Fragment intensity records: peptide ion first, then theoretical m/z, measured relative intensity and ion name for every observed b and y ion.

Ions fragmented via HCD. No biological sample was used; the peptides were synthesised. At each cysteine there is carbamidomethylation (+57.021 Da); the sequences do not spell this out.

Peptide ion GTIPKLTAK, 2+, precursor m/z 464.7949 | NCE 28
657.429 (int. 999)[y6] 329.218 (int. 260)[y6^2] 385.760 (int. 110)[y7^2] 147.113 (int. 60)[y1] 159.076 (int. 60)[b2] 770.513 (int. 60)[y7] 432.282 (int. 50)[y4] 319.198 (int. 40)[y3]
560.377 (int. 40)[y5] 218.150 (int. 20)[y2] 782.477 (int. 20)[b8] 436.284 (int. 10)[y8^2] 711.440 (int. 10)[b7]

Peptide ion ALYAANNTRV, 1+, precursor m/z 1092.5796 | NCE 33
348.192 (int. 999)[b3] 419.229 (int. 699)[b4] 975.501 (int. 649)[b9] 604.309 (int. 380)[b6] 490.266 (int. 360)[b5] 375.235 (int. 350)[y3] 489.278 (int. 220)[y4] 603.321 (int. 200)[y5]
745.395 (int. 180)[y7] 674.358 (int. 170)[y6]

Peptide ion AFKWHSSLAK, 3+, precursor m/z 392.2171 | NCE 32
147.113 (int. 999)[y1] 505.298 (int. 705)[y5] 642.357 (int. 552)[y6] 218.150 (int. 482)[y2] 828.436 (int. 364)[y7] 321.682 (int. 317)[y6^2] 478.769 (int. 317)[y8^2] 418.266 (int. 259)[y4]
219.113 (int. 200)[b2] 414.722 (int. 153)[y7^2] 552.303 (int. 129)[y9^2] 335.677 (int. 106)[b5^2] 331.234 (int. 94)[y3] 670.346 (int. 82)[b5] 379.193 (int. 71)[b6^2] 422.709 (int. 59)[b7^2]
514.769 (int. 35)[b9^2] 844.410 (int. 35)[b7] 957.494 (int. 35)[b8]

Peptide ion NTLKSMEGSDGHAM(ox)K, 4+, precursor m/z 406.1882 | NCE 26
409.677 (int. 999)[y8^2] 469.552 (int. 480)[y13^3] 431.857 (int. 450)[y12^3] 583.234 (int. 410)[y11^2] 280.136 (int. 400)[y5^2] 503.234 (int. 340)[y14^3] 474.198 (int. 330)[y9^2] 647.282 (int. 240)[y12^2]
365.185 (int. 210)[y3] 147.113 (int. 190)[y1] 216.098 (int. 170)[b2] 381.166 (int. 170)[y7^2] 559.266 (int. 150)[y5] 818.346 (int. 130)[y8] 337.650 (int. 120)[y6^2] 539.718 (int. 110)[y10^2]
674.293 (int. 110)[y6] 947.389 (int. 80)[y9] 251.626 (int. 60)[y4^2] 492.547 (int. 60)[b14^3] 294.148 (int. 40)[y2] 502.244 (int. 30)[y4] 273.454 (int. 20)[y8^3] 329.182 (int. 20)[b3]
360.148 (int. 20)[y10^3] 761.325 (int. 20)[y7]

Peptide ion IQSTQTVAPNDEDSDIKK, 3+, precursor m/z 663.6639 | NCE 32
1160.543 (int. 999)[y10] 580.775 (int. 979)[y10^2] 1231.580 (int. 539)[y11] 242.150 (int. 460)[b2] 616.294 (int. 310)[y11^2] 1063.490 (int. 230)[y9] 949.447 (int. 190)[y8] 590.351 (int. 180)[y5]
705.378 (int. 150)[y6] 659.336 (int. 140)[b6] 275.208 (int. 130)[y2] 147.113 (int. 120)[y1] 834.420 (int. 120)[y7] 1330.649 (int. 120)[y12] 329.182 (int. 110)[b3] 388.292 (int. 110)[y3]
874.421 (int. 110)[y16^2] 558.288 (int. 80)[b5] 532.249 (int. 70)[y9^2] 716.352 (int. 70)[y13^2] 1431.696 (int. 70)[y13] 430.230 (int. 40)[b4] 475.227 (int. 30)[y8^2] 503.319 (int. 30)[y4]
665.828 (int. 30)[y12^2] 938.450 (int. 30)[y17^2] 758.404 (int. 20)[b7] 780.381 (int. 20)[y14^2]

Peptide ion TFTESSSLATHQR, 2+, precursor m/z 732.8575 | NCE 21
608.799 (int. 999)[y11^2] 612.321 (int. 300)[y5] 899.469 (int. 300)[y8] 986.501 (int. 300)[y9] 1216.592 (int. 280)[y11] 541.284 (int. 260)[y4] 812.437 (int. 220)[y7] 249.123 (int. 210)[b2]
440.236 (int. 160)[y3] 558.276 (int. 150)[y10^2] 1115.544 (int. 150)[y10] 725.405 (int. 140)[y6] 303.178 (int. 120)[y2] 350.171 (int. 100)[b3] 682.334 (int. 100)[y12^2] 1162.537 (int. 90)[b11]
175.119 (int. 80)[y1] 479.214 (int. 80)[b4] 1290.596 (int. 70)[b12] 493.754 (int. 60)[y9^2] 853.394 (int. 60)[b8] 566.246 (int. 50)[b5] 924.431 (int. 50)[b9]

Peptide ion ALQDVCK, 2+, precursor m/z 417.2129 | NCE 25
649.297 (int. 999)[y5] 521.239 (int. 430)[y4] 185.128 (int. 310)[b2] 307.143 (int. 210)[y2] 147.113 (int. 200)[y1] 325.152 (int. 170)[y5^2] 381.694 (int. 140)[y6^2] 406.212 (int. 140)[y3]

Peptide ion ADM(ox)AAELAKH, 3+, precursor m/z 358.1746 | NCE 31
156.077 (int. 999)[y1] 355.209 (int. 220)[y3] 334.107 (int. 190)[b3] 284.172 (int. 130)[y2] 468.293 (int. 130)[y4] 668.373 (int. 130)[y6] 739.410 (int. 130)[y7] 187.071 (int. 110)[b2]
597.336 (int. 110)[y5] 370.208 (int. 100)[y7^2] 334.690 (int. 90)[y6^2] 405.144 (int. 80)[b4] 234.650 (int. 50)[y4^2] 443.726 (int. 30)[y8^2] 476.181 (int. 30)[b5] 501.240 (int. 30)[y9^2]
178.108 (int. 20)[y3^2] 299.171 (int. 20)[y5^2] 605.224 (int. 10)[b6]